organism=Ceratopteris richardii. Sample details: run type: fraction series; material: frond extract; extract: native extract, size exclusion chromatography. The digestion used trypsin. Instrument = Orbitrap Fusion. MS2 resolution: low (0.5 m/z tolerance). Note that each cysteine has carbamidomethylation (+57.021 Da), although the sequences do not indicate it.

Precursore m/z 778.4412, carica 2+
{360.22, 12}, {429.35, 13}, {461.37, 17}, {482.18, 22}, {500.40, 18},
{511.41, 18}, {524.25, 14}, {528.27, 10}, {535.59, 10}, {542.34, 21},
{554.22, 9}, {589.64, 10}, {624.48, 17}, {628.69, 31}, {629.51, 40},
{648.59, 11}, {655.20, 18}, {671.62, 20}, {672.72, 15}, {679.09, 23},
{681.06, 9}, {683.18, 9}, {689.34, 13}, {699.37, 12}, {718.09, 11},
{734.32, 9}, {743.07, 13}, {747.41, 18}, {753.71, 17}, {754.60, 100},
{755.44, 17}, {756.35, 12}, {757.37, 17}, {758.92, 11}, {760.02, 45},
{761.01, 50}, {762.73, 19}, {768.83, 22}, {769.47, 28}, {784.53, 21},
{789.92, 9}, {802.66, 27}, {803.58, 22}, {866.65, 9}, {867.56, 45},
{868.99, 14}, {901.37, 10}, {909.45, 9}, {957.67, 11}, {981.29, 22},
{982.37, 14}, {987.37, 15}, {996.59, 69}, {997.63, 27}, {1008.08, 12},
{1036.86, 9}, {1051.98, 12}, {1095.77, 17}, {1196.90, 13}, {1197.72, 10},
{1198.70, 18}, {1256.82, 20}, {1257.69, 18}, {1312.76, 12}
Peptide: VFLTVELPDAINPK
Conf.: confident
PTMs: none
Monoisotopic mass: 1554.8657 Da
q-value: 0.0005
From protein: CS domain-containing protein (KP509_15G075800, A0A8T2T4W0)
Organism: Ceratopteris richardii
Neutral mass: 1554.868 Da
Order not shown by the fragments: V1-L3, P8-I11, P13-K14
Interpreted peaks: y7 (754.60), y9 (996.59), y8 (867.56), parent-H2O²⁺ (769.47), b7 (802.66), y9 iso1 (997.63), b7-H2O (784.53), y5 or b5-H2O (542.34), b11 (1198.70), b4 (461.37), y7 iso1 (755.44), y10 (1095.77), b6 (689.34), b3 (360.22), b12 (1312.76)